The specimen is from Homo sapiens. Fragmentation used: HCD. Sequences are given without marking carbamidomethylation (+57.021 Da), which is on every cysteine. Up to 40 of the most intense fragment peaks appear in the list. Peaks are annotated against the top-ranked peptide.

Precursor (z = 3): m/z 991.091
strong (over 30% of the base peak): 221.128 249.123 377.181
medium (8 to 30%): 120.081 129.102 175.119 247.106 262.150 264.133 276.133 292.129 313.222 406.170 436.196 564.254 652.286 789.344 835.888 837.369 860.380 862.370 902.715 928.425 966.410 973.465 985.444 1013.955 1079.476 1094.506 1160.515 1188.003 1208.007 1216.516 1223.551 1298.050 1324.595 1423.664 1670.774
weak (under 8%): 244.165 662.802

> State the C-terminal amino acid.
It is arginine (R).

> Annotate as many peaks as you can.
immonium F at 120.081, y1 at 175.119, a2 at 221.128, b2 at 249.123, internal QY-CO at 264.133, internal FQ at 276.133, internal QY at 292.129, b3 at 377.181, internal QYGG at 406.170, y3 at 436.196, y4 at 564.254, y10^2+ at 662.802, y6 at 837.369, y15^2+ at 928.425, y7 at 966.410, y16^2+ at 985.444, y17^2+ at 1013.955, y18^2+ at 1079.476, y8 at 1094.506, y20^2+ at 1188.003, y21-NH3^2+ at 1208.007, y21^2+ at 1216.516, y9 at 1223.551, y22^2+ at 1298.050, y10 at 1324.595, y11 at 1423.664

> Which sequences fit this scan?
TFQYGGCMGNGNNFVTEKECLQTCR [99%]